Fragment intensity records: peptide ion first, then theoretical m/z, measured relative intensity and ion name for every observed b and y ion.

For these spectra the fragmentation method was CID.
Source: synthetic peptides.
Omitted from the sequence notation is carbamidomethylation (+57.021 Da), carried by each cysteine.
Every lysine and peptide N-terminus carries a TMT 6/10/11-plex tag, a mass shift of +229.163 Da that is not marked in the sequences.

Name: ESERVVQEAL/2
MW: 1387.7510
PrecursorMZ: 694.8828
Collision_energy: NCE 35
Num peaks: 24
332.182 1 y3
359.213 9 b1
407.743 4 y7++
415.732 5 b5++
446.245 4 b2
460.240 1 y4
465.266 9 b6++
472.264 2 y8++
515.780 9 y9++
529.296 32 b7++
559.309 2 y5
575.287 17 b3
593.817 98 b8++
629.335 100 b9++
658.377 3 y6
731.389 5 b4
814.478 25 y7
830.457 4 b5
929.525 10 b6
943.521 3 y8
1030.553 18 y9
1057.584 6 b7
1186.627 4 b8
1257.664 2 b9

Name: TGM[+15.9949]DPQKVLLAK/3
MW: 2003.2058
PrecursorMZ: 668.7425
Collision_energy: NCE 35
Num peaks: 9
376.276 4 y1
447.313 4 y2
560.397 6 y3
616.839 6 b7++
650.302 32 b4
673.481 2 y4
677.963 100 y8++
722.915 6 b9++
779.457 6 b10++

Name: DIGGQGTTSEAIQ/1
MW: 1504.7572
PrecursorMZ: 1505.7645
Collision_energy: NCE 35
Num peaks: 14
458.281 12 b2
515.303 8 b3
572.324 10 b4
648.320 2 y6
700.383 47 b5
757.404 22 b6
858.452 22 b7
959.500 29 b8
1046.532 18 b9
1048.491 6 y11
1161.575 2 y12
1175.574 71 b10
1246.611 100 b11
1359.695 67 b12

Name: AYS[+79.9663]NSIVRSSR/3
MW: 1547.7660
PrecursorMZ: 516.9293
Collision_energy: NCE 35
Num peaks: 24
175.119 10 y1
253.146 4 y4++
262.151 3 y2
301.207 2 b1
302.680 19 y5++
349.183 8 y3
359.222 24 y6++
402.738 40 y7++
459.759 100 y8++
464.271 8 b2
505.284 28 y4
543.259 1 y9++
600.802 3 b8++
604.353 4 y5
624.790 4 y10++
631.269 3 b3
644.318 2 b9++
687.834 5 b10++
717.437 6 y6
745.312 2 b4
804.469 1 y7
832.344 7 b5
945.428 1 b6
1044.496 1 b7

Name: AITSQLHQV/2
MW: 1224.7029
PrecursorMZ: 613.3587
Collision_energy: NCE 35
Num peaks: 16
246.145 3 y2
248.648 2 y4++
301.207 2 b1
356.193 1 y6++
383.204 11 y3
414.291 3 b2
490.790 61 b7++
496.288 6 y4
515.339 2 b3
554.819 100 b8++
602.371 2 b4
730.430 17 b5
812.426 2 y7
843.514 49 b6
925.510 1 y8
980.573 17 b7

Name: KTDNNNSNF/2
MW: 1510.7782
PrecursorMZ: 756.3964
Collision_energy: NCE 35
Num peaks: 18
280.129 1 y2
367.161 1 y3
459.276 3 b4++
481.204 1 y4
516.298 8 b5++
573.319 20 b6++
587.428 7 b1
595.247 2 y5
616.835 21 b7++
673.857 100 b8++
688.476 2 b2
709.290 7 y6
803.503 28 b3
917.546 2 b4
925.365 1 y8
1031.589 3 b5
1145.631 2 b6
1232.664 2 b7

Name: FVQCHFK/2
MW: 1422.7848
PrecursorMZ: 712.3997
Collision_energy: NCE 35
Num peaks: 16
376.276 83 y1
377.239 83 b1
410.720 3 y4++
451.231 6 b5++
474.750 6 y5++
476.307 66 b2
523.344 100 y2
524.284 38 y6++
604.366 89 b3
660.403 74 y3
764.396 43 b4
820.434 70 y4
901.455 64 b5
948.492 60 y5
1047.561 78 y6
1048.524 83 b6